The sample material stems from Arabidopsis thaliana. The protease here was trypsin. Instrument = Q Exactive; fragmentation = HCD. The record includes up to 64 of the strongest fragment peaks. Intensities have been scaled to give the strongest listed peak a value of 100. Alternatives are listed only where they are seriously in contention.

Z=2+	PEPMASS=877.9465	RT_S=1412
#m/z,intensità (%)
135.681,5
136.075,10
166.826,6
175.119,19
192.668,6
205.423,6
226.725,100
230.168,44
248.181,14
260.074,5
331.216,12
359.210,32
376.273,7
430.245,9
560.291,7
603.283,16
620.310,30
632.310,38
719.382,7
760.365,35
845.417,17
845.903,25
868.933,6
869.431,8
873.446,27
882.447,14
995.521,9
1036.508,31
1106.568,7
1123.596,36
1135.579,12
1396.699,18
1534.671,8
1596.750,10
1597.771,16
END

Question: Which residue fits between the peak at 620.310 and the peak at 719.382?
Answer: The difference is 99.072, which corresponds to valine (V), residue mass 99.068.

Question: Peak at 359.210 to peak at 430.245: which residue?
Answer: A residue mass of 71.037, that of alanine (A), matches the observed gap of 71.035.

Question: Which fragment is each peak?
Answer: 136.075 = imm Y, 175.119 = y1, 230.168 = tag ion, 331.216 = a1, 359.210 = b1, 430.245 = b2, 603.283 = y6-NH3, 620.310 = y6, 632.310 = b4, 719.382 = y7, 760.365 = b5, 868.933 = prec-H2O 2+, 869.431 = prec-NH3 2+, 873.446 = b6, 882.447 = y8, 995.521 = y9, 1036.508 = b7, 1106.568 = y10-NH3, 1123.596 = y10, 1135.579 = b8, 1396.699 = y13

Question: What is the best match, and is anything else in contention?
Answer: (tmt)-EASDQIYVPSGGFR - 0.99

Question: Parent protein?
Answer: Nonsense-mediated mRNA decay factor SMG7 (SMG7, A9QM73), residues 654 to 667; the same sequence is also encoded elsewhere (other genes: 4).

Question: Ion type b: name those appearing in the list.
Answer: b1, b2, b4, b5, b6, b7 and b8.